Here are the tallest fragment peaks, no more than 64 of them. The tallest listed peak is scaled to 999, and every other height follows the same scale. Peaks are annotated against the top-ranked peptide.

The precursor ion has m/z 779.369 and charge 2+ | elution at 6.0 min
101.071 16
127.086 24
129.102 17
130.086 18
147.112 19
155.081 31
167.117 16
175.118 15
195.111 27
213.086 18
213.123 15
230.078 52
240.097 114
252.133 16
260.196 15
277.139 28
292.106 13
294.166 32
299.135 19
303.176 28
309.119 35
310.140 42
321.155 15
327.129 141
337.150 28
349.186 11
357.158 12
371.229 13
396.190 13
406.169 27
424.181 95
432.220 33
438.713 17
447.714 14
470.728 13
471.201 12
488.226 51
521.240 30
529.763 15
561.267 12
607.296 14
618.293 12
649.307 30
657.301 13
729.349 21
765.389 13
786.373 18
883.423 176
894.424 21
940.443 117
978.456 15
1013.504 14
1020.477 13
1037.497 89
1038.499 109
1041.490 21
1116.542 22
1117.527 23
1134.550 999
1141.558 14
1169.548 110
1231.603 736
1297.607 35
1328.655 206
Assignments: y12 = 1134.55; y13 = 1231.60; y14 = 1328.66; y9 = 883.42; b4 = 327.13; y10 = 940.44; y11 isotope = 1038.50; b5 = 424.18; y11 = 1037.50; b3 = 230.08; b4-H2O = 309.12; y4 = 432.22; internal-GP = 155.08; b6 = 521.24; y3 = 303.18; b5-H2O = 406.17; internal-PP = 195.11; internal-GP-CO = 127.09; y12-NH3 = 1117.53; y12-H2O = 1116.54; y7 = 729.35; a4 = 299.14; y8 = 786.37; internal-PP-CO = 167.12; internal-GPP = 252.13; y1 = 175.12; y13-H2O 2+ = 607.30; y10 2+ = 470.73; b8-H2O = 657.30; a5 = 396.19; y11-NH3 = 1020.48; b7 = 618.29; y5 = 561.27; internal-GPPP = 349.19
Likeliest peptide: DGGPPPPGPGPAEEGAR
Probability: 0.99
Formula: C66H100N20O24 | Intensity explained: 80% | Observed mass: 1556.723 Da | Order not fixed by the main ion series: D1-G3, P11-A12, G15-A16

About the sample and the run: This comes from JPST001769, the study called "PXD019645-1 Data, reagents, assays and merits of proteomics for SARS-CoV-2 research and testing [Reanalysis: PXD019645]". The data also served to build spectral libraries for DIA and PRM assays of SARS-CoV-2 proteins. Enzyme: trypsin. Mass spectrometer: Orbitrap Fusion Lumos.